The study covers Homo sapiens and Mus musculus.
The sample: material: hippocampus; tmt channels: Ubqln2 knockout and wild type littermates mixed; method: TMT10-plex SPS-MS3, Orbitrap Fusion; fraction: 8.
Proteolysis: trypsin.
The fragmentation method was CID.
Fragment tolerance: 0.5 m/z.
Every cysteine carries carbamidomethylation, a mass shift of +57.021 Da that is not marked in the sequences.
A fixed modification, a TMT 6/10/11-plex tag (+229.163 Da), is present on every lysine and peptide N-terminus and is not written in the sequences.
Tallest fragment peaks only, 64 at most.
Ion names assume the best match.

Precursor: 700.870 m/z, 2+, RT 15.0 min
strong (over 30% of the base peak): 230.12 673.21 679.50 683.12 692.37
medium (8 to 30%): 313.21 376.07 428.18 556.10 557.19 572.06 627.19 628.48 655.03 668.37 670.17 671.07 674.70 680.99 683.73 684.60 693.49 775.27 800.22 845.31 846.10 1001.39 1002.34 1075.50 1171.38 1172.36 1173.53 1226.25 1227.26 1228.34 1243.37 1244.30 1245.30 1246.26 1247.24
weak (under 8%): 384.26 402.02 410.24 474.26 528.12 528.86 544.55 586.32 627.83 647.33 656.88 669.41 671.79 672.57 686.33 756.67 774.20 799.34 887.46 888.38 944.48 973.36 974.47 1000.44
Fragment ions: 627.19 b4+, 556.10 b3+, 428.18 b2+, 845.31 y9+, 528.86 y11-H2O++, 686.33 y7-NH3+, 799.34 b6+, 1000.44 b9+, 973.36 y10+, 384.26 y3-NH3+, 774.20 y8+, 410.24 b2-H2O+
Sequences that fit:
1. PTQAATSGGPER, 99%
PTMs: only the fixed ones
Formula: C55[13C]4H98N17[15N]O21
Share of listed intensity explained: 11%
Backbone bonds with an ion: 5 of 11
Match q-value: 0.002
Neutral mass: 1399.725 Da